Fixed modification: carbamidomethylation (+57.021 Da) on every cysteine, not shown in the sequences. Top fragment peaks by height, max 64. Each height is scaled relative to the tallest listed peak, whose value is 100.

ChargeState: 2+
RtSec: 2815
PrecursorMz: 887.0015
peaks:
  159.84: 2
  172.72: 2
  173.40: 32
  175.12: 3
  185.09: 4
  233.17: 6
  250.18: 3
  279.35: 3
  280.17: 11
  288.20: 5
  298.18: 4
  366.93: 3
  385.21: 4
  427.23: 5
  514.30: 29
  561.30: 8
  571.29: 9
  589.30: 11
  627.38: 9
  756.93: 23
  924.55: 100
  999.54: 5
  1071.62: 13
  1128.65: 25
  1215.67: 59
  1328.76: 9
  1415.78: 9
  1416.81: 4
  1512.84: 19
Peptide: FLPSISGFPSLIPEIR
Confidence: 99%
Mods: none
Formula: C85H133N19O22
Monoisotopic mass: 1771.9873 Da
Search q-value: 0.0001
Protein's organism: Ferrimicrobium acidiphilum
Observed mass: 1771.988 Da
Explained peaks: y1 at 175.12 | internal PS at 185.09 | a2 at 233.17 | internal LPS-H2O at 280.17 | y2 at 288.20 | internal LPS at 298.18 | internal PSIS at 385.21 | b4-H2O at 427.23 | y4 at 514.30 | internal PSISGF at 589.30 | y5 at 627.38 | y14++ at 756.93 | y8 at 924.55 | y9 at 1071.62 | y10 at 1128.65 | y11 at 1215.67 | y12 at 1328.76 | y13 at 1415.78 | y14 at 1512.84

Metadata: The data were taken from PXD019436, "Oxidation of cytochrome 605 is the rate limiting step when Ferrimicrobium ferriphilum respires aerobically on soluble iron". The sample was obtained from Ferrimicrobium acidiphilum DSM 19497. The sample: run type: fraction series; strain: DSM 19497; material: cells; fraction: basic reverse phase fraction 08. Proteins were digested with trypsin. Which instrument and fragmentation? Orbitrap Fusion and HCD.